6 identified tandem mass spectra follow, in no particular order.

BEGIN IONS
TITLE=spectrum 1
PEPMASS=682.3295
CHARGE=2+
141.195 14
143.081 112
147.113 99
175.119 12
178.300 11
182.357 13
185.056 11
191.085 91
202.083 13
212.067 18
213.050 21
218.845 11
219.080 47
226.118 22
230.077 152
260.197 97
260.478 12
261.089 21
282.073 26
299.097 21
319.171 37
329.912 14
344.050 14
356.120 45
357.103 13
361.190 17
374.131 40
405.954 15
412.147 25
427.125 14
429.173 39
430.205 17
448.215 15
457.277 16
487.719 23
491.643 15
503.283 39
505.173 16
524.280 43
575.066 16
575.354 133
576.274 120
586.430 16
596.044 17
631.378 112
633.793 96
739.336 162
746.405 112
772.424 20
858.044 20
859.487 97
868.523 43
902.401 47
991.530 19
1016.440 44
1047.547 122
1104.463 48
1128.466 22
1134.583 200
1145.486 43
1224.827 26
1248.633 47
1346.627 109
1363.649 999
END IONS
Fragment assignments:
147.113 y1
260.197 y2
503.283 y4
631.378 y5
746.405 y6
859.487 y7
1047.547 y9
524.280 y9^2
1134.583 y10
1248.633 y11
230.077 b2
374.131 b4
505.173 b5
1104.463 b10
212.067 b2-H2O
213.050 b2-NH3
299.097 b3-H2O
356.120 b4-H2O
357.103 b4-NH3
202.083 a2
1363.649 precursor
Best hit: DNSGMIDKNELK [confident]
Backbone bonds with an ion: 10 of 11
Source protein: Programmed cell death protein 6 (Pdcd6, P12815)
Location: 105-116
Neutral mass: 1362.644 Da

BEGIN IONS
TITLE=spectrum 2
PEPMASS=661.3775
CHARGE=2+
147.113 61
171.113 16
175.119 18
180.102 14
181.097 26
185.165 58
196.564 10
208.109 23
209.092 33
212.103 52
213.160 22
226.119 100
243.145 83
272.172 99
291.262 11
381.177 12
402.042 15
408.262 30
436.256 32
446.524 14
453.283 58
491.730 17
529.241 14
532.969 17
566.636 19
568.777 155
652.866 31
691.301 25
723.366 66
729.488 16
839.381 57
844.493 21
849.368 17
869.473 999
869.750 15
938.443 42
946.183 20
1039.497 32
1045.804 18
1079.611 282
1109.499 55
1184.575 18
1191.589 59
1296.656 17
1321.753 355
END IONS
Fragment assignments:
147.113 y1
869.473 y9
1079.611 y11
243.145 b2
453.283 b4
226.119 b2-NH3
436.256 b4-NH3
652.866 precursor-NH3^2
1321.753 precursor
171.113 int. VA
212.103 int. NP
Best hit: KNPLPPSVGVADK [fairly confident]
Backbone bonds with an ion: 3 of 12
Source protein: SERPINE1 mRNA-binding protein 1 (Serbp1, Q9CY58)
Location: 79-91
Neutral mass: 1320.740 Da

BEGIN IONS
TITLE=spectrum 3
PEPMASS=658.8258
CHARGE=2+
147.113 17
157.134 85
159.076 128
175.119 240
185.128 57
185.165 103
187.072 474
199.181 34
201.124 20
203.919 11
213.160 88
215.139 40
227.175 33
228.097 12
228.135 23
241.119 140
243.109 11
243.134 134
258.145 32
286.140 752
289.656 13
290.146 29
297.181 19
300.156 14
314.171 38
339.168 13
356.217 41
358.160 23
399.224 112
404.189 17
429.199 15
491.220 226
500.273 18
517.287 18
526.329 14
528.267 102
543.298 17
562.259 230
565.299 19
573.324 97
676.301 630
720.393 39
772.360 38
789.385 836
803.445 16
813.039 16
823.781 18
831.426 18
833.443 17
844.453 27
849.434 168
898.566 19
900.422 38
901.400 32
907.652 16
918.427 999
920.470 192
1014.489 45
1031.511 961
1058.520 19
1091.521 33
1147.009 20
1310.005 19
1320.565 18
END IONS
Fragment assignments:
175.119 y1
290.146 y2
404.189 y3
491.220 y4
562.259 y5
676.301 y6
789.385 y7
918.427 y8
1031.511 y9
187.072 b2
286.140 b3
399.224 b4
528.267 b5
772.360 y7-NH3
900.422 y8-H2O
901.400 y8-NH3
1014.489 y9-NH3
159.076 a2
258.145 a3
500.273 a5
185.165 int. VL-CO
213.160 int. VL
215.139 int. LE-CO
228.135 int. LN
243.134 int. LE
356.217 int. LEL
Best hit: DAVLELNASNDR [confident]
Backbone bonds with an ion: 10 of 11
Source protein: Replication factor C subunit 2 (Rfc2, Q9WUK4)
Location: 95-106
Neutral mass: 1315.637 Da

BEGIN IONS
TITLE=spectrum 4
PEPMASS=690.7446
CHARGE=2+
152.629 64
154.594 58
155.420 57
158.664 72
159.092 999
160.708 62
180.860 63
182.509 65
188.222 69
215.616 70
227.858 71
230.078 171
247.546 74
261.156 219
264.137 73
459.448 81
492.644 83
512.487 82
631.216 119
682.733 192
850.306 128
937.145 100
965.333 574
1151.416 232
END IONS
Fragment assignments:
261.156 y2
850.306 y7
965.333 y8
1151.416 y9
230.078 b2
159.092 immonium W
Best hit: DNWDDDDDENK [fairly confident]
Backbone bonds with an ion: 4 of 10
Neutral mass: 1379.475 Da

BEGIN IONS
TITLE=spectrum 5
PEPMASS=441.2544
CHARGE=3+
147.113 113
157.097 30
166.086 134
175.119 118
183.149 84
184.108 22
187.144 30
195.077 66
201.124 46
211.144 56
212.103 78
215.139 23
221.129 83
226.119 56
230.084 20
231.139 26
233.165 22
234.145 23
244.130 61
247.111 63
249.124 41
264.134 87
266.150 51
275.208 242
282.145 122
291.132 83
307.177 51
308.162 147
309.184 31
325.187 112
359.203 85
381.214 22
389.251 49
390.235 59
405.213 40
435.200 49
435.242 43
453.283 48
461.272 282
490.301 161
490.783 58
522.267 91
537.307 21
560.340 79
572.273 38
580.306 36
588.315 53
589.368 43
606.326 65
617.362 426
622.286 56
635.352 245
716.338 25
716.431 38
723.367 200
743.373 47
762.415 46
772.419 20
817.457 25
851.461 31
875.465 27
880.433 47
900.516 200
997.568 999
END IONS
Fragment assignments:
147.113 y1
275.208 y2
390.235 y3
461.272 y4
231.139 y4^2
560.340 y5
617.362 y6
309.184 y6^2
716.431 y7
900.516 y9
997.568 y10
212.103 b2
325.187 b3
606.326 b6
762.415 b8
195.077 b2-NH3
307.177 b3-H2O
308.162 b3-NH3
405.213 b4-NH3
184.108 a2
157.097 int. VG
183.149 int. PL-CO
211.144 int. PL
244.130 int. DK
264.134 int. PPS-H2O
282.145 int. PPS
381.214 int. PPSV
537.307 int. PPSVGV
Best hit: NPLPPSVGVADKK [confident]
Backbone bonds with an ion: 10 of 12
Source protein: SERPINE1 mRNA-binding protein 1 (Serbp1, Q9CY58)
Location: 80-92
Neutral mass: 1320.741 Da

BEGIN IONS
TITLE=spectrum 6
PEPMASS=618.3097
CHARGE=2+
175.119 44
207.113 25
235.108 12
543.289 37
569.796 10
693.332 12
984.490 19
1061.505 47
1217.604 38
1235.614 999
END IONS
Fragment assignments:
175.119 y1
543.289 y5
235.108 b2
693.332 b6
1061.505 b10
984.490 y9-NH3
207.113 a2
1235.614 precursor
Best hit: SFSSQRPGVDR [fairly confident]
Backbone bonds with an ion: 3 of 10
Source protein: Protein PRRC2C (Prrc2c, Q3TLH4)
Location: 1514-1524
Neutral mass: 1234.605 Da

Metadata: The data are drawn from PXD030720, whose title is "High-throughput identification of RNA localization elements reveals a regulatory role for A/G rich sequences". The biological material was derived from Mus musculus. The study identifies RNA sequence elements in mouse 3′ UTRs that direct transcripts to neurites, using a massively parallel reporter assay in neuronal cell lines. Proteins binding the identified localization elements were found by pull-down with desthiobiotinylated RNA probes from lysates of differentiated CAD or N2a cells, followed by LC-MS/MS. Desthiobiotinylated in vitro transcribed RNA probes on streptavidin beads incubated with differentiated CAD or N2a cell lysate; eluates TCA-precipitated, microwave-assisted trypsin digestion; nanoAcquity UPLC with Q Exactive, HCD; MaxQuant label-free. The digesting enzyme was trypsin. Note that the instrument was Q Exactive HF. Peaks come from MaxQuant's processed lists, in which most multiply charged fragments are given as 1+.